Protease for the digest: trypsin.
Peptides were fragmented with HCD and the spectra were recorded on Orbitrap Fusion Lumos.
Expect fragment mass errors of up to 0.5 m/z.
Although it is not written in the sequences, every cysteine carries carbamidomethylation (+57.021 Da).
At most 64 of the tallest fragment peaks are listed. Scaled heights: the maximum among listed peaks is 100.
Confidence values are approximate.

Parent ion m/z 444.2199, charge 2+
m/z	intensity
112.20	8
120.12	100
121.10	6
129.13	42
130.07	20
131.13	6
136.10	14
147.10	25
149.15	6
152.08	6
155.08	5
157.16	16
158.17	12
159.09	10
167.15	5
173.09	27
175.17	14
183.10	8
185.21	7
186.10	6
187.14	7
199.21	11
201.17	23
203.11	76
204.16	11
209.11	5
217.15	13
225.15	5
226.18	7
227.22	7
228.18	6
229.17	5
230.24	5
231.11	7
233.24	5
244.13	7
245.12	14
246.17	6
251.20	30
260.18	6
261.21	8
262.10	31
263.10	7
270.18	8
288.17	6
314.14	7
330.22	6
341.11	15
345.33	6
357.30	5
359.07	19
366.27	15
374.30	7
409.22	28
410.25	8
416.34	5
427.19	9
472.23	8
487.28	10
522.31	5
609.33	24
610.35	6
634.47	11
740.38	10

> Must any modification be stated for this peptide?
No, none to report.

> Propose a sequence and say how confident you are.
FMSLFDK - 0.99

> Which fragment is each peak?
mz,ion
129.13,y1-H2O+
147.10,y1+
244.13,y2-H2O+
245.12,y2-NH3+
251.20,a2+
261.21,b2-H2O+
262.10,y2+
366.27,b3+
409.22,y3+
410.25,y3+ iso1
522.31,y4+
609.33,y5+
610.35,y5+ iso1
740.38,y6+

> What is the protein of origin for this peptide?
Uncharacterized protein YdcH (ydcH, P0ACW6), residues 19 to 25.

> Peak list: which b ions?
b3.